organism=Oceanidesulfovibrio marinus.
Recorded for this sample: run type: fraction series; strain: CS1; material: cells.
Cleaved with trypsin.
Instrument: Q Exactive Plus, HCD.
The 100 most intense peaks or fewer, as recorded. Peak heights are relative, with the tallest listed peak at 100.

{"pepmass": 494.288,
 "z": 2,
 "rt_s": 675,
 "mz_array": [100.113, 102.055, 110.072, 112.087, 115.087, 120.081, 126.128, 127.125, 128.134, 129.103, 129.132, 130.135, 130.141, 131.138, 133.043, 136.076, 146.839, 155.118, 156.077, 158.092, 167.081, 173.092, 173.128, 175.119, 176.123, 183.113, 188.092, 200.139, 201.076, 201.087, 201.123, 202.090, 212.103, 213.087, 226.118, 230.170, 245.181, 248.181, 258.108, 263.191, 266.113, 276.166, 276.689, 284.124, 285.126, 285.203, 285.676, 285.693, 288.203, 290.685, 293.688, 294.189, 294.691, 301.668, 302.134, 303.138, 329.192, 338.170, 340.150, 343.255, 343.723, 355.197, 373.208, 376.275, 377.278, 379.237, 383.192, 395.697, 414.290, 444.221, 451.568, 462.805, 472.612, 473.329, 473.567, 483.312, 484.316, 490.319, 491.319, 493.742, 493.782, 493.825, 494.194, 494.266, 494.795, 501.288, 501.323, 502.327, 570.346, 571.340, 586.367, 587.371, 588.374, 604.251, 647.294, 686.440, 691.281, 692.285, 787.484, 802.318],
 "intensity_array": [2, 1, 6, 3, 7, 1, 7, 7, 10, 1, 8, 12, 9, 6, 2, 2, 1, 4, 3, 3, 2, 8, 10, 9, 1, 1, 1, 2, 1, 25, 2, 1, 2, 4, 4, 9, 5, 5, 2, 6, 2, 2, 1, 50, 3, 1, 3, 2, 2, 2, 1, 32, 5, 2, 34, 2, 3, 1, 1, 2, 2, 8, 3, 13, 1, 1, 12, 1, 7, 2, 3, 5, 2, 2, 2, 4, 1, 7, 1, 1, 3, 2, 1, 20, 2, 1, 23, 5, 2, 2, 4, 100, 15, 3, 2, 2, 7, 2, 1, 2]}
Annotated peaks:
102.055	E immonium
126.128	tag reporter
127.125	tag reporter
128.134	tag reporter
129.132	tag reporter
130.135	tag reporter
130.141	tag reporter
131.138	tag reporter
173.092	a2
173.128	int. TV-28
183.113	int. TV-18
201.087	b2
201.123	int. TV
202.090	b2 13C
212.103	int. PN
230.170	tag ion
284.124	b3-18
285.126	b3-18 13C
302.134	b3
303.138	b3 13C
343.723	y4(2+)
376.275	y1
377.278	y1 13C
383.192	b4-18
490.319	y2
491.319	y2 13C
570.346	y3-17
587.371	y3
588.374	y3 13C
686.440	y4
787.484	y5
Suggested sequence: AETVPNK(tmt)
Confidence in the match: 0.95
Modified residues: a TMT 6/10/11-plex tag on K7
Elemental formula: C40[13C]4H75N10[15N]O14
Calculated mass: 986.5600 Da
Explained intensity: 59%
Backbone bonds with an ion: 5 of 6
Precursor neutral mass: 986.561 Da
Order not shown by the fragments: A1-E2